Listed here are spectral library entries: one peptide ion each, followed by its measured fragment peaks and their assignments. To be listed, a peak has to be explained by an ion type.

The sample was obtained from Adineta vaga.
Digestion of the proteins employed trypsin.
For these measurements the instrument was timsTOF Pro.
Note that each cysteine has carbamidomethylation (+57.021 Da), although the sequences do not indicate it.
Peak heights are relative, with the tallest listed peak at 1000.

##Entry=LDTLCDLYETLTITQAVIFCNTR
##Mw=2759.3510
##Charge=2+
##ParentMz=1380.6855
MZ;RA;label
697.307;1000;y5
810.389;808;y6
1209.602;585;y10
550.242;364;y4
831.393;306;b7
909.461;228;y7
980.503;225;y8
718.307;212;b6
1371.673;178;precursor-18^2
1372.193;124;precursor-17^2
1224.548;100;b10
1420.682;95;b12-18
1322.688;87;y11
976.438;77;b8-18
1423.731;76;y12
1109.556;76;y9 isotope
813.388;73;b7-18
700.299;69;b6-18
803.400;68;a7
1533.751;67;b13-18
1337.620;66;b11
1108.548;63;y9
1206.531;63;b10-18
1095.505;62;a9
1438.659;58;b12
1319.608;52;b11-18
1637.858;51;y14
1123.505;49;b9
390.214;45;y3
994.440;45;b8
792.367;45;y6-18
Reliability: 99%